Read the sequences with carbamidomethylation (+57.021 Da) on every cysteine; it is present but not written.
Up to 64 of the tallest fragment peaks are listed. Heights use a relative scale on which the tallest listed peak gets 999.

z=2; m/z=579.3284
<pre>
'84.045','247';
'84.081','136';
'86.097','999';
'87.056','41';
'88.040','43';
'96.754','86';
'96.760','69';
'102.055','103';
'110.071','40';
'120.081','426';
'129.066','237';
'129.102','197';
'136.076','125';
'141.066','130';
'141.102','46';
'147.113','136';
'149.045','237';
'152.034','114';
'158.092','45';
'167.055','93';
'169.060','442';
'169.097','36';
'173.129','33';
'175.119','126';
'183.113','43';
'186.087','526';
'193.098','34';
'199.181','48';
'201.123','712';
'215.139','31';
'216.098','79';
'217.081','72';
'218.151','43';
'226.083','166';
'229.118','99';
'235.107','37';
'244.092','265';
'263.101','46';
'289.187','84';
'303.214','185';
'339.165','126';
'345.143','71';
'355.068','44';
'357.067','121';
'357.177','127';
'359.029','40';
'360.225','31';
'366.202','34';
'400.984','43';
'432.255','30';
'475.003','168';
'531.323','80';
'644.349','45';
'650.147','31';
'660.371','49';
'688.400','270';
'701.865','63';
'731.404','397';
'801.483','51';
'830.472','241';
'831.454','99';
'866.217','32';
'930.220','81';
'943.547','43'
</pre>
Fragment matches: immonium E-H2O 84.045, immonium K-NH3 84.081, immonium L/I 86.097, immonium N 87.056, a1 102.055, y1-H2O 129.102, y1 147.113, y2-NH3 201.123, a2 216.098, y2 218.151, b2-H2O 226.083, b2 244.092, y3 289.187, b3-H2O 339.165, b3 357.177, y4 360.225, y7 688.400, y8 801.483
Interpretation: ENLLSQLAAAK 99%
Modifications: none
Matched intensity: 42%
Bond coverage: 7 of 10
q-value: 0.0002
Source protein: Myb-like domain-containing protein (TRIADDRAFT_51630, B3RK55)
Location: 106-116
Precursor neutral mass: 1156.642 Da
Further peaks fit a co-eluting peptide: GQFDTNELVAEVEKR, 3+, precursor 578.96. Ions: y1 175.119, b2 186.087, y2 303.214, y3 432.255, y4 531.323, y5 660.371, y6 731.404, y7 830.472

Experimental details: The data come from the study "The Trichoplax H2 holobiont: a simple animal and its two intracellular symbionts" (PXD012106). Organism: Trichoplax sp. H2. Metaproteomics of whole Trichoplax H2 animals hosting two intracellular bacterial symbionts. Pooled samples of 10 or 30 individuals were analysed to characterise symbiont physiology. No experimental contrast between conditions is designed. Sample conditions: material: whole animals. Protein digestion was performed with trypsin. These are HCD spectra acquired on Q Exactive.